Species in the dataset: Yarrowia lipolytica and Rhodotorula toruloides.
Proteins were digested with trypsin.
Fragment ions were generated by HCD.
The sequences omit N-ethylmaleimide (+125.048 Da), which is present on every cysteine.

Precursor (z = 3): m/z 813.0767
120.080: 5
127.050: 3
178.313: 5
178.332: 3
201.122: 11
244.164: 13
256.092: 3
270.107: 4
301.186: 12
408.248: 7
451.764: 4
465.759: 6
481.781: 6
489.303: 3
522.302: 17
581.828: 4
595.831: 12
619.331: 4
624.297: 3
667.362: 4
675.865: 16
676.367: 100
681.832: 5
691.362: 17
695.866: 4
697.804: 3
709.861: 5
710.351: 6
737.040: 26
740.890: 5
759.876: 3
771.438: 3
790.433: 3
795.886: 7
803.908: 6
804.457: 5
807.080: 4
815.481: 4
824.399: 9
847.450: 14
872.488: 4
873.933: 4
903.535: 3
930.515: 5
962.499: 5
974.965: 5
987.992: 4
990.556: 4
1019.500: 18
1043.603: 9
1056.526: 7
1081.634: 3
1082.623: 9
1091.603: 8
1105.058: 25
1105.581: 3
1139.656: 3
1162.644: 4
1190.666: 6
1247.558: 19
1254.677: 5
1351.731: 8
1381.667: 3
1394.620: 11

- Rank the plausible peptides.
    DLPHRPTILFCGDGVSDLSAAK - confident, 99%

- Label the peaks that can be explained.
  y5 = 489.303, y7 = 691.362, y8 = 790.433, y9 = 847.450, y11 = 1019.500, y12 = 1247.558, y13 = 1394.620, y18^2 = 987.992, y19^2 = 1056.526, y20^2 = 1105.058, y20^3 = 737.040, b5 = 619.331, b8 = 930.515, b8^2 = 465.759, b9 = 1043.603, b9^2 = 522.302, b10 = 1190.666, b10^2 = 595.831, b11^2 = 709.861, b13^2 = 795.886, b14^2 = 824.399, b15^2 = 873.933, b17^2 = 974.965, a2 = 201.122, prec-H2O^3 = 807.080, imm F = 120.080
Further peaks fit a co-eluting peptide: FDEAATSVAATFLPGK/2 at m/z 812.91, with y3 = 301.186, y8 = 804.457, y10 = 990.556, y11 = 1091.603, y12 = 1162.644